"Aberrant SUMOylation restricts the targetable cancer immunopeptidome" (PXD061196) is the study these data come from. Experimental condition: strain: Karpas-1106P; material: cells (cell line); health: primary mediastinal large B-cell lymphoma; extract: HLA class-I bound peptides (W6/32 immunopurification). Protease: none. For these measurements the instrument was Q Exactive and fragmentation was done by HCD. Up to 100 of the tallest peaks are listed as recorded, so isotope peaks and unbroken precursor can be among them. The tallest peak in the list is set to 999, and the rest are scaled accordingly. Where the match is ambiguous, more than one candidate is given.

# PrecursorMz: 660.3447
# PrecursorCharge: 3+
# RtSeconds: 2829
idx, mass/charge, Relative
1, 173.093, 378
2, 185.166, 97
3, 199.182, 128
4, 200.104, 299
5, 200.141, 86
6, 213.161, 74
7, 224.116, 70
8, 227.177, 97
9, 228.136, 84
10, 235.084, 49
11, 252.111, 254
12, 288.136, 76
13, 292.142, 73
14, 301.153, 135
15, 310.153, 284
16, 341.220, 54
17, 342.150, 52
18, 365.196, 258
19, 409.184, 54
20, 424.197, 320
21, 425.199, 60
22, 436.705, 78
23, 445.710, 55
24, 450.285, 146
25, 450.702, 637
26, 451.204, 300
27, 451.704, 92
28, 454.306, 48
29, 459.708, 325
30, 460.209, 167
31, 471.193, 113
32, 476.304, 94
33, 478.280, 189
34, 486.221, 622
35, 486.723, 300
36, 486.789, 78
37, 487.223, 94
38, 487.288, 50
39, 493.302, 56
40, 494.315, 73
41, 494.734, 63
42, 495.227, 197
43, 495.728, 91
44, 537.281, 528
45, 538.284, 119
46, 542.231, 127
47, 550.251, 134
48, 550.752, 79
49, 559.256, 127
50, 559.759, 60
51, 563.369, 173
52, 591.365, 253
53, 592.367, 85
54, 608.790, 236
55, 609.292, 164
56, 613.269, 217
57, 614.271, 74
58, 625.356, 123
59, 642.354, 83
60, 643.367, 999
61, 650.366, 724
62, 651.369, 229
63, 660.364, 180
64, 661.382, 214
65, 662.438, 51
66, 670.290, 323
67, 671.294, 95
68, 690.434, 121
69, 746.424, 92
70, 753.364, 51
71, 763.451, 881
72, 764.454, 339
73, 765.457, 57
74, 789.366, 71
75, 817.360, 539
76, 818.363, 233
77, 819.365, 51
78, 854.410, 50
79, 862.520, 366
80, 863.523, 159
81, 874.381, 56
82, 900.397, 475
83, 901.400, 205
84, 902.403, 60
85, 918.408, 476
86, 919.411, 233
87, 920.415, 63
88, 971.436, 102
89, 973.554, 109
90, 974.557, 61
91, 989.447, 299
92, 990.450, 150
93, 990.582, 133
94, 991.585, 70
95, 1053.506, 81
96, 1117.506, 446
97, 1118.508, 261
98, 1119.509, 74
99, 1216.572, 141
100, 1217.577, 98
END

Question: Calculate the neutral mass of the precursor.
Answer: 1978.012 Da; that is (m/z − 1.00728) times 3.

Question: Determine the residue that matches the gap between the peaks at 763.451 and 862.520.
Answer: The gap equals 99.069 and corresponds to valine (V), which has a residue mass of 99.068.

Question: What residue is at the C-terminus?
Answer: The residue is glycine (G).

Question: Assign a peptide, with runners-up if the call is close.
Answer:
#1 PPM[+15.9949]EAAGFTAQVIILNHPG (0.99)

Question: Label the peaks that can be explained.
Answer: 173.093: y2, 185.166: VI-28 internal, 199.182: II-28 internal, 200.104: AQ internal, 200.141: QV-28 internal, 213.161: VI internal, 224.116: NH-28 internal, 227.177: II internal, 228.136: QV internal, 252.111: NH internal, 292.142: y3-18, 301.153: TAQ internal, 310.153: y3, 341.220: QVI internal, 342.150: b3, 365.196: LNH internal, 424.197: y4, 425.199: y4 isotope, 454.306: QVII internal, 471.193: b4, 478.280: ILNH internal, 537.281: y5, 538.284: y5 isotope, 542.231: b5, 613.269: b6, 614.271: b6 isotope, 650.366: y6, 651.369: y6 isotope, 670.290: b7, 671.294: b7 isotope, 746.424: y7-17, 753.364: b8-64, 763.451: y7, 764.454: y7 isotope, 765.457: y7 2nd isotope, 789.366: a8, 817.360: b8, 818.363: b8 isotope, 819.365: b8 2nd isotope, 854.410: b9-64, 862.520: y8, 863.523: y8 isotope, 900.397: b9-18, 901.400: b9-18 isotope, 902.403: b9-18 2nd isotope, 918.408: b9, 919.411: b9 isotope, 920.415: b9 2nd isotope, 971.436: b10-18, 973.554: y9-17, 974.557: y9-17 isotope, 989.447: b10, 990.450: b10 isotope, 990.582: y9, 991.585: y9 isotope, 1053.506: b11-64, 1117.506: b11, 1118.508: b11 isotope, 1119.509: b11 2nd isotope, 1216.572: b12, 1217.577: b12 isotope

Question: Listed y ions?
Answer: y2, y3, y4, y5, y6, y7, y8 and y9.

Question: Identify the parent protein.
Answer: Elongation factor 1-alpha 1 (EEF1A1, P68104), residues 333 to 351; it is shared, with other genes numbering 1.

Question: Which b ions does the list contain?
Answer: b3, b4, b5, b6, b7, b8, b9, b10, b11 and b12.

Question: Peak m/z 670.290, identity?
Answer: The ion at m/z 670.290 is b7, corresponding to the first 7 residues (PPMEAAG), charge 1+.